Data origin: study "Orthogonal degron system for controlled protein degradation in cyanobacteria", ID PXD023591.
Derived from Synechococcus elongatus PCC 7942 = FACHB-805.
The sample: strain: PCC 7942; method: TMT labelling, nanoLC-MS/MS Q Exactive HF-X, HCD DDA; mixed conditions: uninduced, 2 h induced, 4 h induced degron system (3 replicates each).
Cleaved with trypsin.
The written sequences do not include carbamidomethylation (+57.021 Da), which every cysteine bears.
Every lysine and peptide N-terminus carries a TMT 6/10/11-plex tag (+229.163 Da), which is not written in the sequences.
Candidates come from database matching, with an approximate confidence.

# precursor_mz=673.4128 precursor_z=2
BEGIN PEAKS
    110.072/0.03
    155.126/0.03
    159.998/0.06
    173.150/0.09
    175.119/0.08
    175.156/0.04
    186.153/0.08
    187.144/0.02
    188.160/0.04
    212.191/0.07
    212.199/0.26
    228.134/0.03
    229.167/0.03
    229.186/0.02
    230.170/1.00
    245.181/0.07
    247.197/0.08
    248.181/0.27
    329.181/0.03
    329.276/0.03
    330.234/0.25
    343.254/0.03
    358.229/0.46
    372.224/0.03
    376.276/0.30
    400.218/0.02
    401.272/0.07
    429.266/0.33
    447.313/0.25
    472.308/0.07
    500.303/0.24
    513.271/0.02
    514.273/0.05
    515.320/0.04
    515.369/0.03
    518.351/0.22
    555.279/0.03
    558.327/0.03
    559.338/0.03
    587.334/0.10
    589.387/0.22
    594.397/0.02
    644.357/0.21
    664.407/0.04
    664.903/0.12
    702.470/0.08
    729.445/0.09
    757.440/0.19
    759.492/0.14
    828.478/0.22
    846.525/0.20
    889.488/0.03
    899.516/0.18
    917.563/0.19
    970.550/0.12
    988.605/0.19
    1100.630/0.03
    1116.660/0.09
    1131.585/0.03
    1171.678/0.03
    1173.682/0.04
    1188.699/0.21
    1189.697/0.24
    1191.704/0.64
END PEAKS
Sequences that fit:
- QAASGLAAAK, 99%
Modifications: only the fixed ones
Precursor mass error: -1.5 ppm
Bond coverage: 9 of 9
Measured neutral mass: 1344.811 Da
Residues the ladder does not order: none
Fragment annotation:
BEGIN PEAKS
    110.072/0.03 = ?
    155.126/0.03 = ?
    159.998/0.06 = ?
    173.150/0.09 = ?
    175.119/0.08 = ?
    175.156/0.04 = ?
    186.153/0.08 = ?
    187.144/0.02 = ?
    188.160/0.04 = ?
    212.191/0.07 = ?
    212.199/0.26 = ?
    228.134/0.03 = ?
    229.167/0.03 = ?
    229.186/0.02 = ?
    230.170/1.00 = whole tag
    245.181/0.07 = ?
    247.197/0.08 = ?
    248.181/0.27 = ?
    329.181/0.03 = ASGL internal
    329.276/0.03 = ?
    330.234/0.25 = a1
    343.254/0.03 = ?
    358.229/0.46 = b1
    372.224/0.03 = ?
    376.276/0.30 = y1
    400.218/0.02 = ?
    401.272/0.07 = a2
    429.266/0.33 = b2
    447.313/0.25 = y2
    472.308/0.07 = a3
    500.303/0.24 = b3
    513.271/0.02 = ?
    514.273/0.05 = ?
    515.320/0.04 = ?
    515.369/0.03 = ?
    518.351/0.22 = y3
    555.279/0.03 = ?
    558.327/0.03 = ?
    559.338/0.03 = a4
    587.334/0.10 = b4
    589.387/0.22 = y4
    594.397/0.02 = ?
    644.357/0.21 = b5
    664.407/0.04 = parent-H2O++
    664.903/0.12 = parent-NH3++
    702.470/0.08 = y5
    729.445/0.09 = a6
    757.440/0.19 = b6
    759.492/0.14 = y6
    828.478/0.22 = b7
    846.525/0.20 = y7
    889.488/0.03 = ?
    899.516/0.18 = b8
    917.563/0.19 = y8
    970.550/0.12 = b9
    988.605/0.19 = y9
    1100.630/0.03 = ?
    1116.660/0.09 = ?
    1131.585/0.03 = ?
    1171.678/0.03 = ?
    1173.682/0.04 = ?
    1188.699/0.21 = ?
    1189.697/0.24 = ?
    1191.704/0.64 = ?
END PEAKS